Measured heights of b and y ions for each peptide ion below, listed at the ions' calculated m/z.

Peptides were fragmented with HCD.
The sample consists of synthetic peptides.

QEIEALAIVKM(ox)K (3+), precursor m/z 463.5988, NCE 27
147.113 Th / 6 = y1; 258.108 Th / 10 = b2; 261.159 Th / 9 = y4++; 294.148 Th / 19 = y2; 317.701 Th / 24 = y5++; 353.220 Th / 40 = y6++
371.193 Th / 2 = b3; 409.762 Th / 25 = y7++; 422.243 Th / 27 = y3; 445.281 Th / 71 = y8++; 509.802 Th / 100 = y9++; 521.312 Th / 56 = y4
566.344 Th / 53 = y10++; 571.272 Th / 13 = b5; 621.842 Th / 11 = b11++; 630.865 Th / 8 = y11++; 634.396 Th / 40 = y5; 684.356 Th / 5 = b6
705.433 Th / 52 = y6; 755.393 Th / 2 = b7; 818.517 Th / 9 = y7; 889.554 Th / 9 = y8; 1018.597 Th / 2 = y9

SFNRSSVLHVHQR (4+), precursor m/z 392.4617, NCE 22
175.119 Th / 2 = y1; 220.622 Th / 1 = y3++; 235.108 Th / 5 = b2; 253.130 Th / 1 = b4++; 270.156 Th / 2 = y4++; 296.844 Th / 1 = y7+++
303.178 Th / 2 = y2; 338.686 Th / 4 = y5++; 395.228 Th / 6 = y6++; 406.899 Th / 2 = y10+++; 440.236 Th / 7 = y3; 444.762 Th / 4 = y7++
444.913 Th / 100 = y11+++; 488.278 Th / 7 = y8++; 493.936 Th / 35 = y12+++; 505.252 Th / 1 = b4; 514.767 Th / 1 = b9++; 531.794 Th / 3 = y9++
539.305 Th / 14 = y4; 676.364 Th / 2 = y5; 679.316 Th / 1 = b6; 891.468 Th / 1 = b8

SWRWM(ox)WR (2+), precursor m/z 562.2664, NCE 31
175.119 Th / 100 = y1; 274.119 Th / 68 = b2; 361.198 Th / 23 = y2; 382.171 Th / 6 = b5++; 430.220 Th / 52 = b3; 508.234 Th / 10 = y3
616.299 Th / 16 = b4; 694.313 Th / 56 = y4; 763.334 Th / 27 = b5; 949.414 Th / 18 = b6

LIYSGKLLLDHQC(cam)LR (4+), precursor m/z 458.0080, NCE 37
175.119 Th / 58 = y1; 227.175 Th / 51 = b2; 288.203 Th / 16 = y2; 357.179 Th / 48 = y5++; 414.693 Th / 21 = y6++; 448.234 Th / 46 = y3
471.235 Th / 34 = y7++; 480.598 Th / 11 = y12+++; 527.777 Th / 35 = y8++; 576.292 Th / 75 = y4; 584.319 Th / 31 = y9++; 648.366 Th / 12 = y10++
676.877 Th / 13 = y11++; 713.351 Th / 100 = y5; 720.393 Th / 26 = y12++; 828.378 Th / 73 = y6; 941.462 Th / 79 = y7; 1054.546 Th / 51 = y8
1167.630 Th / 24 = y9

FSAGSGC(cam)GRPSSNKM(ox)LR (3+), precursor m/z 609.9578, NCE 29
175.119 Th / 3 = y1; 235.108 Th / 16 = b2; 363.166 Th / 2 = b4; 581.311 Th / 4 = y10++; 661.327 Th / 4 = y11++; 689.838 Th / 21 = y12++
733.354 Th / 22 = y13++; 761.864 Th / 63 = y14++; 797.383 Th / 100 = y15++; 840.899 Th / 61 = y16++; 948.493 Th / 2 = y8

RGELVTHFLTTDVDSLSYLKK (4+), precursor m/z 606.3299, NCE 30
147.113 Th / 12 = y1; 275.208 Th / 7 = y2; 376.239 Th / 5 = y6++; 397.219 Th / 15 = b7++; 419.755 Th / 11 = y7++; 470.754 Th / 18 = b8++
477.269 Th / 10 = y8++; 526.803 Th / 11 = y9++; 527.296 Th / 15 = b9++; 551.355 Th / 7 = y4; 577.819 Th / 9 = b10++; 638.387 Th / 32 = y5
656.373 Th / 13 = b6; 685.857 Th / 100 = b12++; 735.391 Th / 14 = b13++; 741.906 Th / 10 = y13++; 751.471 Th / 10 = y6; 792.904 Th / 30 = b14++
815.440 Th / 11 = y14++; 836.420 Th / 19 = b15++; 838.503 Th / 14 = y7; 936.479 Th / 8 = b17++; 953.530 Th / 14 = y8

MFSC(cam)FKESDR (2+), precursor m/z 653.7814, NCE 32
175.119 Th / 46 = y1; 279.116 Th / 34 = b2; 290.146 Th / 3 = y2; 366.148 Th / 11 = b3; 377.178 Th / 19 = y3; 391.196 Th / 4 = y6++
471.211 Th / 28 = y7++; 506.221 Th / 40 = y4; 514.727 Th / 79 = y8++; 526.179 Th / 4 = b4; 588.261 Th / 62 = y9++; 634.315 Th / 42 = y5
781.384 Th / 50 = y6; 930.385 Th / 3 = b7; 941.415 Th / 30 = y7; 1028.447 Th / 100 = y8; 1132.444 Th / 5 = b9; 1175.515 Th / 17 = y9

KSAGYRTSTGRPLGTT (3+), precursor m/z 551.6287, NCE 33
120.066 Th / 2 = y1; 216.134 Th / 1 = b2; 221.113 Th / 1 = y2; 278.135 Th / 1 = y3; 287.171 Th / 1 = b3; 332.182 Th / 1 = b6++
351.201 Th / 1 = y7++; 382.706 Th / 1 = b7++; 426.222 Th / 1 = b8++; 488.271 Th / 2 = y5; 505.257 Th / 1 = b10++; 507.256 Th / 1 = b5
573.815 Th / 1 = y11++; 583.307 Th / 1 = b11++; 655.347 Th / 1 = y12++; 683.857 Th / 8 = y13++; 688.376 Th / 1 = b13++; 701.394 Th / 1 = y7
716.886 Th / 1 = b14++; 719.376 Th / 29 = y14++; 762.892 Th / 100 = y15++; 767.410 Th / 1 = b15++; 802.442 Th / 1 = y8; 889.474 Th / 1 = y9
990.521 Th / 1 = y10

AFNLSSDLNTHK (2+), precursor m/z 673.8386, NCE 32
147.113 Th / 2 = y1; 219.113 Th / 39 = b2; 284.172 Th / 18 = y2; 333.156 Th / 53 = b3; 385.219 Th / 11 = y3; 446.240 Th / 4 = b4
451.222 Th / 2 = y8++; 499.262 Th / 9 = y4; 507.764 Th / 2 = y9++; 533.272 Th / 2 = b5; 564.786 Th / 6 = y10++; 612.346 Th / 17 = y5
727.373 Th / 12 = y6; 814.405 Th / 36 = y7; 901.437 Th / 100 = y8; 1014.521 Th / 27 = y9; 1128.564 Th / 24 = y10

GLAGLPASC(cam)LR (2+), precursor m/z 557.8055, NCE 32
171.113 Th / 7 = b2; 175.119 Th / 1 = y1; 242.150 Th / 4 = b3; 288.203 Th / 1 = y2; 299.171 Th / 15 = b4; 352.181 Th / 15 = y6++
408.723 Th / 1 = y7++; 412.255 Th / 4 = b5; 448.234 Th / 1 = y3; 535.266 Th / 3 = y4; 606.303 Th / 3 = y5; 703.356 Th / 100 = y6
816.440 Th / 3 = y7; 873.461 Th / 10 = y8; 944.498 Th / 6 = y9

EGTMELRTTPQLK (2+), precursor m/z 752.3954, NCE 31
147.113 Th / 62 = y1; 187.071 Th / 10 = b2; 260.197 Th / 71 = y2; 288.119 Th / 19 = b3; 388.255 Th / 3 = y3; 419.159 Th / 2 = b4
478.798 Th / 12 = y8++; 485.308 Th / 76 = y4; 510.245 Th / 7 = b9++; 558.771 Th / 3 = b10++; 586.356 Th / 7 = y5; 608.840 Th / 11 = y10++
622.801 Th / 19 = b11++; 659.363 Th / 20 = y11++; 679.343 Th / 12 = b12++; 687.404 Th / 10 = y6; 687.874 Th / 40 = y12++; 817.387 Th / 13 = b7
843.505 Th / 14 = y7; 918.435 Th / 10 = b8; 1019.483 Th / 100 = b9; 1085.631 Th / 25 = y9; 1244.594 Th / 96 = b11; 1317.719 Th / 3 = y11
1357.678 Th / 44 = b12

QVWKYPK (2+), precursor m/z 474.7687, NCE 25
147.113 Th / 24 = y1; 228.134 Th / 31 = b2; 244.166 Th / 66 = y2; 268.166 Th / 1 = y4++; 353.190 Th / 1 = b5++; 361.205 Th / 25 = y5++
401.716 Th / 6 = b6++; 407.229 Th / 51 = y3; 410.739 Th / 7 = y6++; 414.214 Th / 4 = b3; 535.324 Th / 24 = y4; 542.309 Th / 3 = b4
705.372 Th / 6 = b5; 721.403 Th / 100 = y5; 802.425 Th / 6 = b6; 820.472 Th / 9 = y6

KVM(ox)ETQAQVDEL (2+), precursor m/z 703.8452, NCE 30
132.102 Th / 26 = y1; 261.145 Th / 13 = y2; 375.206 Th / 21 = b3; 376.171 Th / 20 = y3; 402.700 Th / 44 = b7++; 466.729 Th / 34 = b8++
504.249 Th / 18 = b4; 605.296 Th / 17 = b5; 733.355 Th / 61 = b6; 804.392 Th / 57 = b7; 932.451 Th / 100 = b8; 1031.519 Th / 51 = b9
1146.546 Th / 36 = b10